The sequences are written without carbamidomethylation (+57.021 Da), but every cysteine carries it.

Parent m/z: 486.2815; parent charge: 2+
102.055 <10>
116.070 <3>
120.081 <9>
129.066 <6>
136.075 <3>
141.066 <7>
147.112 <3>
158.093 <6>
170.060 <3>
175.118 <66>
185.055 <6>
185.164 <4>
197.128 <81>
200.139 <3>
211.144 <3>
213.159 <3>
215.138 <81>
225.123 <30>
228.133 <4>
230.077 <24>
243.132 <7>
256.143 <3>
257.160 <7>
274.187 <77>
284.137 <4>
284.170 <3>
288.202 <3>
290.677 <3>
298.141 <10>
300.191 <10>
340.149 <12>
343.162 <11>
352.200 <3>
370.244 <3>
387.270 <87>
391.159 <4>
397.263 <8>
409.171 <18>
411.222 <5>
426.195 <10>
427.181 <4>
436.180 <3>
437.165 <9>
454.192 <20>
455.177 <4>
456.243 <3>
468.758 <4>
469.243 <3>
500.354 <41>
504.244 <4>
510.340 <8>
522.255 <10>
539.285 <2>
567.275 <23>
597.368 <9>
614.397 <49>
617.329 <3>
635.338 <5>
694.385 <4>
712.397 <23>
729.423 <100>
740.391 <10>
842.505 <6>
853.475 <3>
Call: ELDNLLVR
Est. probability: 0.99
Not ruled out: none
Mods: none
Formula: C42H74N12O14
Error: +3.8 ppm
Bond coverage: 7 of 7
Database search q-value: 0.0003
Protein match: AB hydrolase-1 domain-containing protein (AXG93_2818s1040, A0A176VXD8)
Protein positions: 197-204
Organism: Marchantia polymorpha
Measured neutral mass: 970.548 Da
What each peak is:
- 175.118: y1
- 274.187: y2
- 387.270: y3
- 500.354: y4
- 614.397: y5
- 729.423: y6
- 842.505: y7
- 243.132: b2
- 158.093: y1-NH3
- 257.160: y2-NH3
- 370.244: y3-NH3
- 597.368: y5-NH3
- 712.397: y6-NH3
- 225.123: b2-H2O
- 340.149: b3-H2O
- 454.192: b4-H2O
- 455.177: b4-NH3
- 567.275: b5-H2O
- 102.055: a1
- 215.138: a2
- 185.164: internal LV-CO
- 200.139: internal NL-CO
- 213.159: internal LV
- 228.133: internal NL
- 230.077: internal DN
- 343.162: internal LDN
- 456.243: internal LDNL

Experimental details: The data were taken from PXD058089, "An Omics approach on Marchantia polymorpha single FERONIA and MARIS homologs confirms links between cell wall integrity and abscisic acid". This one is from Marchantia polymorpha. Conditions of this sample: run type: fraction series; material: thallus with rhizoids; pooled conditions: Tak-1, Tak-2, Mpfer-1, Mpmri-1; extract: strong cation exchange fractionation; fraction: SCX fraction 5. Proteins were cut into peptides with trypsin. Fragmentation by HCD; spectra measured on Q Exactive Plus.